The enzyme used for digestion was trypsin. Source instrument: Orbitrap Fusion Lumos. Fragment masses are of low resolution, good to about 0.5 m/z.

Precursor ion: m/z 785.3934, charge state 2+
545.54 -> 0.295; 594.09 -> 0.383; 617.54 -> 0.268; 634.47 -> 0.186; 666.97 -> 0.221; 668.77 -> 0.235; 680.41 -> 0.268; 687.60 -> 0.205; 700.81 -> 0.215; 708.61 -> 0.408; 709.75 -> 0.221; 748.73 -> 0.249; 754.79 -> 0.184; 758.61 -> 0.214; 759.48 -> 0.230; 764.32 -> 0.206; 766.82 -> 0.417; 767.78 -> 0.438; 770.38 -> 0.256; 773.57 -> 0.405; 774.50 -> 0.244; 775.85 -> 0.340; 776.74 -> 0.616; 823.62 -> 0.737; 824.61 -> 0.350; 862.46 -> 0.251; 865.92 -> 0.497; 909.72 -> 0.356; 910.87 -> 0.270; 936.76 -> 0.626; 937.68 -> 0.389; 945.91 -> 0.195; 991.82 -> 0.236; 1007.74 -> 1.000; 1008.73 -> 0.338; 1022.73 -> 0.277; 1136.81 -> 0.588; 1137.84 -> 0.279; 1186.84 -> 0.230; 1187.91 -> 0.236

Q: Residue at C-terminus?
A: K = lysine.

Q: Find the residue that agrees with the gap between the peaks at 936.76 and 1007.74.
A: Gap 70.98: alanine (A), residue mass 71.04.

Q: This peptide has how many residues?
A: Residue count: 14.

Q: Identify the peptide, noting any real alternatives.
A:
* FSAQEALDYGLIDK (prob. 99%)

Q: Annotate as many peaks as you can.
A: 1007.74 y9, 823.62 y7, 936.76 y8, 776.74 parent-H2O^2, 1136.81 y10, 708.61 y6, 937.68 y8+i, 824.61 y7+i, 1008.73 y9+i, 545.54 y5, 1137.84 y10+i, 617.54 b6-NH3, 862.46 b8, 668.77 y12^2, 709.75 y6+i, 634.47 b6

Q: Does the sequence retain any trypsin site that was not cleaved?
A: No.

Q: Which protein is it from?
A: ATP-dependent Clp protease proteolytic subunit (SELMODRAFT_271686, D8SLF3), residues 239 to 252; it is shared, with other genes numbering 2.

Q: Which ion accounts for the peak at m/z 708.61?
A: The ion at m/z 708.61 is y6, corresponding to the last 6 residues (YGLIDK), charge 1+.